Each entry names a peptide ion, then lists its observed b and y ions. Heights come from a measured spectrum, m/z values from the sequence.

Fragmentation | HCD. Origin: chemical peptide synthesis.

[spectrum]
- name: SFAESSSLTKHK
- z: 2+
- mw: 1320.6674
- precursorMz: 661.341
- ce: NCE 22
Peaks
147.113 40 <y_1>
235.108 36 <b_2>
284.172 66 <y_2>
306.145 37 <b_3>
412.267 15 <y_3>
435.187 31 <b_4>
508.772 9 <y_9^2>
513.314 22 <y_4>
544.291 100 <y_10^2>
588.288 33 <b_11^2>
800.462 30 <y_7>
887.495 78 <y_8>
1016.537 39 <y_9>
1087.574 56 <y_10>

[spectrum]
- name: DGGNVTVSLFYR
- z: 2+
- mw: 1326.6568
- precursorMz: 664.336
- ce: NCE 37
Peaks
173.056 16 <b_2>
175.119 29 <y_1>
230.077 12 <b_3>
338.182 13 <y_2>
344.120 19 <b_4>
443.188 9 <b_5>
485.251 8 <y_3>
685.367 40 <y_5>
784.435 38 <y_6>
885.483 100 <y_7>
984.551 19 <y_8>

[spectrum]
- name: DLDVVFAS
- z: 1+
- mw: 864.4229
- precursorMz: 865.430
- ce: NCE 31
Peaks
177.087 2 <y_2>
229.118 16 <b_2>
324.155 2 <y_3>
344.145 100 <b_3>
423.224 2 <y_4>
443.214 62 <b_4>
542.282 16 <b_5>
689.350 3 <b_6>
760.388 1 <b_7>

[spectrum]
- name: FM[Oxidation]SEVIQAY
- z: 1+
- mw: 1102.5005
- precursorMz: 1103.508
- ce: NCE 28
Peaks
182.081 9 <y_1>
253.118 2 <y_2>
295.111 62 <b_2>
381.177 16 <y_3>
382.143 18 <b_3>
494.261 12 <y_4>
511.186 79 <b_4>
593.329 3 <y_5>
610.254 100 <b_5>
722.372 2 <y_6>
723.338 49 <b_6>
851.397 24 <b_7>
922.434 37 <b_8>

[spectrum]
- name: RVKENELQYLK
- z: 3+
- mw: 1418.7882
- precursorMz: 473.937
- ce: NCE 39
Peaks
147.113 100 <y_1>
256.177 68 <b_2>
257.161 14 <b_4^2>
260.197 48 <y_2>
314.182 5 <b_5^2>
378.704 25 <b_6^2>
384.272 34 <b_3>
423.260 32 <y_3>
435.246 39 <b_7^2>
499.275 14 <b_8^2>
513.314 48 <b_4>
551.319 23 <y_4>
627.357 21 <b_5>
664.403 17 <y_5>
756.400 47 <b_6>
793.445 8 <y_6>
869.484 26 <b_7>
997.543 30 <b_8>

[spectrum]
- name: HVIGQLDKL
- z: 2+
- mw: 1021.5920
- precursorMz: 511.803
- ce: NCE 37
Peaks
132.102 26 <y_1>
237.135 100 <b_2>
260.197 28 <y_2>
350.219 23 <b_3>
375.224 14 <y_3>
407.240 12 <b_4>
488.308 6 <y_4>
535.299 38 <b_5>
648.383 8 <b_6>
673.388 14 <y_6>
763.410 14 <b_7>
786.472 16 <y_7>
885.540 5 <y_8>

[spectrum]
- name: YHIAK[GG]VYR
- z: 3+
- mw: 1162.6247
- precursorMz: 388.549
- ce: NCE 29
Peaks
175.119 25 <y_1>
219.129 3 <y_3^2>
301.130 100 <b_2>
338.182 93 <y_2>
340.198 2 <y_4^2>
364.198 2 <b_5^2>
375.716 2 <y_5^2>
414.214 39 <b_3>
437.251 82 <y_3>
485.251 18 <b_4>
500.788 2 <y_7^2>
679.389 5 <y_4>
863.510 1 <y_6>

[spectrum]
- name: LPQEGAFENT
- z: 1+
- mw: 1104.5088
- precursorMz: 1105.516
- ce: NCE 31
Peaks
211.144 24 <b_2>
339.203 30 <b_3>
468.245 87 <b_4>
525.267 38 <b_5>
596.304 100 <b_6>
743.372 39 <b_7>
872.415 59 <b_8>
986.458 25 <b_9>
992.432 70 <y_9>